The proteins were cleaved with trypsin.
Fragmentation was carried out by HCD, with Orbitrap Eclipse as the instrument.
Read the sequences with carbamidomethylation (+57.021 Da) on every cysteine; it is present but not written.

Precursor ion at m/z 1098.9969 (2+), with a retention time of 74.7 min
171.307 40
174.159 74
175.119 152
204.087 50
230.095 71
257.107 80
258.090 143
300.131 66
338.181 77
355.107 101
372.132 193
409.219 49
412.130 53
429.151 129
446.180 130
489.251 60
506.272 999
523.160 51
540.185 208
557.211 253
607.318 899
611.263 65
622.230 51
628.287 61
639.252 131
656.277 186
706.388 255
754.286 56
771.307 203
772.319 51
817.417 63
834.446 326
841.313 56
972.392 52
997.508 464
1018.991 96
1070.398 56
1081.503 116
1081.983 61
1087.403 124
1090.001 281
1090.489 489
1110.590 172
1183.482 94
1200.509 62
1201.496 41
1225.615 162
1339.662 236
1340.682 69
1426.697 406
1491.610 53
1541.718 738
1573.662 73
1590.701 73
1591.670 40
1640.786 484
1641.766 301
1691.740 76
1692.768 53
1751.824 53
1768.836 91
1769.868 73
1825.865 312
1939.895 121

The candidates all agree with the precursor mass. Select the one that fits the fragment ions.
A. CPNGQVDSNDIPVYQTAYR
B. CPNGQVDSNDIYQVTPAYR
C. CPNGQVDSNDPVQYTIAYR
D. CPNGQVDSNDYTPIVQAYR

It's B: CPNGQVDSNDIYQVTPAYR. Matches among the b and y ions: 23 for A, 29 for B, 21 for C and 21 for D.

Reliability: very high
Peak annotations:
mz,ion
175.119,y1
338.181,y2
409.219,y3
506.272,y4
607.318,y5
706.388,y6
834.446,y7
997.508,y8
1110.590,y9
1225.615,y10
1339.662,y11
1426.697,y12
1541.718,y13
1640.786,y14
1768.836,y15
1825.865,y16
1939.895,y17
1018.991,y18 2+
258.090,b2
372.132,b3
429.151,b4
557.211,b5
656.277,b6
771.307,b7
972.392,b9
1087.403,b10
1491.610,b13
1590.701,b14
1691.740,b15
489.251,y4-NH3
817.417,y7-NH3
1751.824,y15-NH3
355.107,b3-NH3
412.130,b4-NH3
540.185,b5-NH3
639.252,b6-NH3
754.286,b7-NH3
841.313,b8-NH3
1573.662,b14-NH3
230.095,a2
628.287,a6
1090.001,precursor-H2O 2+
1090.489,precursor-NH3 2+
300.131,internal NGQ